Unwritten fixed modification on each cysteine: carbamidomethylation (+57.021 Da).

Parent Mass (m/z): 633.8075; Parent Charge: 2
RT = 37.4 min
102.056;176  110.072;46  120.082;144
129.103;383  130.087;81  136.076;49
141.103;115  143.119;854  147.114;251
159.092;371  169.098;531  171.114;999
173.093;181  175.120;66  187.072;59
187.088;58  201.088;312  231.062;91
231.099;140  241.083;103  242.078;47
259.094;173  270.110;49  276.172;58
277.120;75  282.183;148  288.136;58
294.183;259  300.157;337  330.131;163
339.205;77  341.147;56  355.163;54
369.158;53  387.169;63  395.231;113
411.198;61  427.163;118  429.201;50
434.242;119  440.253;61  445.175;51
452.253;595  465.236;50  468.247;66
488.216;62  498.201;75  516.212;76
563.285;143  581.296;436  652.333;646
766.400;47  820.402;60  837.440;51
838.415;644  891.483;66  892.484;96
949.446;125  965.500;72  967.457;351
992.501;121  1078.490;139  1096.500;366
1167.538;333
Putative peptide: VAEEWAQ(+0.98)GTFK, probability 99%
Modified residues: deamidation on Q7; Precursor error: +6.0 ppm
Fragment annotation:
  147.114 y1 +K
  294.183 y2 +F
  395.231 y3 +T
  452.253 y4 +G
  581.296 y5 +Q(+0.98)
  652.333 y6 +A
  838.415 y7 +W
  967.457 y8 +E
  1096.500 y9 +E
  1167.538 y10 +A
  171.114 b2 +VA
  300.157 b3 +E
  429.201 b4 +E
  129.103 y1-18
  130.087 y1-17
  276.172 y2-18
  434.242 y4-18
  563.285 y5-18
  820.402 y7-18
  411.198 y7-17^2
  949.446 y8-18
  1078.490 y9-18
  143.119 a2
  173.093 internal-AE-28
  187.072 internal-Q(+0.98)G
  201.088 internal-AE
  231.099 internal-EE-28
  241.083 internal-EE-18
  259.094 internal-EE
  330.131 internal-AEE
  369.158 internal-EWA-18
  387.169 internal-EWA
  427.163 internal-EEW-18
  445.175 internal-EEW
  516.212 internal-AEEW
  102.056 imm E
  120.082 imm F
  159.092 imm W

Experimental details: Organism(s): Homo sapiens. Recorded for this sample: clinical group: histologically normal; time: adult; material: liver; extract: basic reversed-phase peptide fractionation; method: basic reversed-phase fractionation, LTQ Orbitrap Velos; fraction: 04. Cleavage enzyme: trypsin. For these spectra the fragmentation method was HCD.